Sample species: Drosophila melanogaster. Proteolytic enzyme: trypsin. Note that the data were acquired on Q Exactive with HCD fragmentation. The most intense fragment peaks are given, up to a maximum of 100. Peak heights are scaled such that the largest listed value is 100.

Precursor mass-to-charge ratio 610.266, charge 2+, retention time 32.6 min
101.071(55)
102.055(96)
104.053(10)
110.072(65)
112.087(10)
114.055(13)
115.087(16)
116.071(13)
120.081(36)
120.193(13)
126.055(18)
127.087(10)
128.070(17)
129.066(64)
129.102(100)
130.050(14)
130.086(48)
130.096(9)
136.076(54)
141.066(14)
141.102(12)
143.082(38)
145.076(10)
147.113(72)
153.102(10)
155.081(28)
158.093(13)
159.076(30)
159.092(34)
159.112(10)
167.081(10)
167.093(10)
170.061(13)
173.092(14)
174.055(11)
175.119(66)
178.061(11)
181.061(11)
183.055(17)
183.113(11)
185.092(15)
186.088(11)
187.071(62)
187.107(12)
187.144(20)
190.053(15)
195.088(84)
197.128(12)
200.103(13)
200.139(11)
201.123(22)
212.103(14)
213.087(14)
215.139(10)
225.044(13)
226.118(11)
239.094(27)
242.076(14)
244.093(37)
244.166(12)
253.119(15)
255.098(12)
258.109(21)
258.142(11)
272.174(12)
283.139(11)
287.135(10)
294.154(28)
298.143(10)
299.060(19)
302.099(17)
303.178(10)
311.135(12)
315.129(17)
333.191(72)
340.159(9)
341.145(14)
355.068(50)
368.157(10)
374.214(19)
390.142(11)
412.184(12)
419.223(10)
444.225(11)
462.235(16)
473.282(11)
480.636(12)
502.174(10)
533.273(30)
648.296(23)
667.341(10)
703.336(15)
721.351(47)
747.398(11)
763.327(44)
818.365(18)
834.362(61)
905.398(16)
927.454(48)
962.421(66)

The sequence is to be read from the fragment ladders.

The precursor is at m/z 610.266, its charge is 2+, and its neutral mass is 1218.517 Da.

The y series is read from the C-terminus and starts from water plus a proton (19.018):
y1 147.113: +128.095 = K
y2 333.191: +186.078 = W
y3 462.235: +129.044 = E
y4 533.273: +71.038 = A
y5 648.296: +115.023 = a mass that would fit D
y6 763.327: +115.031 = D
y7 834.362: +71.035 = A
y8 905.398: +71.036 = A
y9 962.421: +57.023 = G
MH+ exceeds the last y ion by 257.10, corresponding to a gap (could be A + W, or E + Q, in either order)

b-ion series, N-terminus onward, starting at 1.007 (a proton):
b(n) 129.066: +128.059 = a gap (could be Q, or A + G, in either order)
b(n) 258.109: +129.043 = E
b(n) 315.129: +57.020 = G

The steps fix (128.059 Da)EGAAD(115.023 Da)AEWK, where a mass stands for residues that they leave open.

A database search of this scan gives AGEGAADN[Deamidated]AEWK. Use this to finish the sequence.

128.059: AG, 128.059 by calculation
115.023: N[Deamidated], 115.027 by calculation
Its calculated mass is 1218.515 Da, and the precursor gives 1218.517.

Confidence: 99%
Peak labels:
- 101.071: a2
- 102.055: immonium E
- 129.066: b2
- 129.102: y1-H2O
- 130.086: y1-NH3
- 147.113: y1
- 159.092: immonium W
- 200.103: int. GAA
- 244.093: int. GEG
- 258.109: b3
- 287.135: a4
- 302.099: int. ADN[Deamidated]
- 315.129: b4
- 333.191: y2
- 368.157: b5-H2O
- 444.225: y3-H2O
- 462.235: y3
- 533.273: y4
- 648.296: y5
- 763.327: y6
- 834.362: y7
- 905.398: y8
- 962.421: y9